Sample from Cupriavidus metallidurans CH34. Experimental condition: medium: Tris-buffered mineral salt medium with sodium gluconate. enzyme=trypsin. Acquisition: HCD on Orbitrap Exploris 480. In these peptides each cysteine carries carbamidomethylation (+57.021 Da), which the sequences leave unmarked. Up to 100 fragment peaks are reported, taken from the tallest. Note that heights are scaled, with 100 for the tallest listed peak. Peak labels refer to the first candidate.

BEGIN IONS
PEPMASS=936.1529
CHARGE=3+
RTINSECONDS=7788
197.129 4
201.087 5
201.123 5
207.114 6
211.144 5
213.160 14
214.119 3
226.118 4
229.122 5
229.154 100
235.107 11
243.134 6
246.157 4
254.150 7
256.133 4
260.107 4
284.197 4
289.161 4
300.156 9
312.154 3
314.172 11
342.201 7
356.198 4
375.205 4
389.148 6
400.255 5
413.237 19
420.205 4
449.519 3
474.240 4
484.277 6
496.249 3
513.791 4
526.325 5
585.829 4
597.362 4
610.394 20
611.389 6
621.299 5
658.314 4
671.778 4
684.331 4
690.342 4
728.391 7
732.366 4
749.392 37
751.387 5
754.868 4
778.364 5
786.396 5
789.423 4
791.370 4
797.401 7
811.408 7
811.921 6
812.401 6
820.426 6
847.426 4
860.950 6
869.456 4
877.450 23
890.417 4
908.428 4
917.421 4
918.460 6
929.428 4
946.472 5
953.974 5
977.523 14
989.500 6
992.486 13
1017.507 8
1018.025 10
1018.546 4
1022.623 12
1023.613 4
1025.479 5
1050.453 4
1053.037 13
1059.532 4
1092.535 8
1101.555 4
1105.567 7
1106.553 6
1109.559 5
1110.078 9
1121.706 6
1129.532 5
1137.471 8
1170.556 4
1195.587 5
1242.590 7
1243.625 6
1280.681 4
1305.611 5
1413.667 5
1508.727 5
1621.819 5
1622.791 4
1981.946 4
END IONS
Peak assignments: 229.154 [y2 +PL]; 992.486 [y20(2+)]; 1105.567 [y22(2+) +PE]; 213.160 [b2 +VL]; 342.201 [b3 +E]; 413.237 [b4 +A]; 526.325 [b5 +I]; 597.362 [b6 +A]; 1280.681 [b12]; 1621.819 [b15 +GFH]; 811.408 [b15(2+)]; 860.950 [b16(2+) +V]; 1017.507 [b20(2+)]; 1053.037 [b21(2+) +A]; 1109.559 [b22(2+) +L]; 211.144 [y2-H2O]; 812.401 [y17-H2O(2+)]; 226.118 [int. GAP]; 314.172 [int. LEA]
Proposed peptides:
- VLEAIAPEKDVDGFHVANAGALMTGAPL 0.90
PTMs: none; Elemental formula: C125H200N32O39S; Monoisotopic mass: 2805.4371 Da; Error: -0.1 ppm; Explained intensity: 33%; Backbone bonds with an ion: 13 of 27; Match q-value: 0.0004; Species: Cupriavidus metallidurans; Observed mass: 2805.437 Da; Residues whose order the peaks leave open: V1-L2, P7-E8, K9-D12, G13-H15, A17-G20, M23-A26, P27-L28